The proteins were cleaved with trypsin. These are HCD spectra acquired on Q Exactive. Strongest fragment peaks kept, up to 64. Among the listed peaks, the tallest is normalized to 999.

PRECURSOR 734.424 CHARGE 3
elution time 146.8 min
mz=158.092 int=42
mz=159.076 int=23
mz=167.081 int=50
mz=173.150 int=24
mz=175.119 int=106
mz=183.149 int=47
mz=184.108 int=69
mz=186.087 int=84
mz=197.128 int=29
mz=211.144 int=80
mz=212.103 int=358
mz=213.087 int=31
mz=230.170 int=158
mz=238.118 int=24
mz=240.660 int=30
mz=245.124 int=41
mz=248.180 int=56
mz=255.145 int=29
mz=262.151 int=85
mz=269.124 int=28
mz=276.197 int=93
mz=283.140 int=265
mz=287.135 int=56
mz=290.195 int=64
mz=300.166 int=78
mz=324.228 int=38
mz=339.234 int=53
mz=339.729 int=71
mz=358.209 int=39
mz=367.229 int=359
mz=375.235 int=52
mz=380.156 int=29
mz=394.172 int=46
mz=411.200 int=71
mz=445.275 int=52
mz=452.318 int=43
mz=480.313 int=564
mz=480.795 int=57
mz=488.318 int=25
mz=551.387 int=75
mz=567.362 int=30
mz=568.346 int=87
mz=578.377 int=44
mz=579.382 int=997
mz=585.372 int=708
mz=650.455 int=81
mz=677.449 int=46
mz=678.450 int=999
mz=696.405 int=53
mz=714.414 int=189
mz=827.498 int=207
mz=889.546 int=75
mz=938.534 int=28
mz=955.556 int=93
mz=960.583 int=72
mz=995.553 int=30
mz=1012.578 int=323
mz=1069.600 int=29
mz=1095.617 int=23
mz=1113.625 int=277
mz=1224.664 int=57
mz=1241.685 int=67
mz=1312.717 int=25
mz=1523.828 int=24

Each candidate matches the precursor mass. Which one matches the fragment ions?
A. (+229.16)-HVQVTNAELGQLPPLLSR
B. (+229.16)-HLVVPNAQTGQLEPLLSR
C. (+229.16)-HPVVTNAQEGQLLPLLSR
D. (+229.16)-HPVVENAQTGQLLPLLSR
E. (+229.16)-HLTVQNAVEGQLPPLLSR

B ((+229.16)-HLVVPNAQTGQLEPLLSR).

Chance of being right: 99%
Fragment ions: y1-NH3 at 158.09, int(TG) at 159.08, y1 at 175.12, int(PL-CO) at 183.15, int(PN-CO) at 184.11, int(NA) at 186.09, int(VP) at 197.13, int(PL) at 211.14, int(PN) at 212.10, whole tag at 230.17, b2++ at 240.66, y2-NH3 at 245.12, y2 at 262.15, int(QTG-H2O) at 269.12, int(PNA) at 283.14, int(QTG) at 287.14, b3++ at 290.20, int(PLL) at 324.23, a1 at 339.23, b4++ at 339.73, y3-NH3 at 358.21, b1 at 367.23, y3 at 375.24, int(PNAQ) at 411.20, b6++ at 445.28, a2 at 452.32, b2 at 480.31, b7++ at 480.80, y4 at 488.32, a3 at 551.39, y5-H2O at 567.36, y5-NH3 at 568.35, b3 at 579.38, y5 at 585.37, a4 at 650.46, b4 at 678.45, y6-H2O at 696.41, y6 at 714.41, y7 at 827.50, b6 at 889.55, y8-NH3 at 938.53, y8 at 955.56, b7 at 960.58, y9-NH3 at 995.55, y9 at 1012.58, y10-H2O at 1095.62, y10 at 1113.63, y11-NH3 at 1224.66, y11 at 1241.69, y12 at 1312.72, y14 at 1523.83